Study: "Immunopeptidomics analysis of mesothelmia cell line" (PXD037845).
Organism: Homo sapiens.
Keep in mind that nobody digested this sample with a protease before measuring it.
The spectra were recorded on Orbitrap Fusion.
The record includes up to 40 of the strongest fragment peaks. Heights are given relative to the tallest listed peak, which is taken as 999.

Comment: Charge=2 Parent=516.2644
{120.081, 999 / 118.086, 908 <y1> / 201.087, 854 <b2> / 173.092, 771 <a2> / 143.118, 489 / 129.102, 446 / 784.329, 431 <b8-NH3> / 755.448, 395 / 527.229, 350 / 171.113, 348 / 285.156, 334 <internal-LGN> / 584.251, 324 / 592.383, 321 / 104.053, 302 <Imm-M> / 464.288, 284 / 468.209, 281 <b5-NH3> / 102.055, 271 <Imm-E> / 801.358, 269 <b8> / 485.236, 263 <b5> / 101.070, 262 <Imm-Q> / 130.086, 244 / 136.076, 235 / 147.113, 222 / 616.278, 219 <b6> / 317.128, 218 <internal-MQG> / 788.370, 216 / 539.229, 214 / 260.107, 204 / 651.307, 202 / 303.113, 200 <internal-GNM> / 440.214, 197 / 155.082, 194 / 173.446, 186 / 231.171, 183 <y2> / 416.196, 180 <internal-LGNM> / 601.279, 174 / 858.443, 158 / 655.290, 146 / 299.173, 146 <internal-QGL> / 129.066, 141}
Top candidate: AELGNMQGLV
Estimated confidence: 99%
Other candidates: nothing close
Monoisotopic mass: 1030.5117 Da; Error: +2.4 ppm; Matched intensity: 48%; Protein: Keratin, type II cytoskeletal 8 (KRT8, P05787); Order not fixed by the main ion series: A1-E2, L3-N5, Q7-G8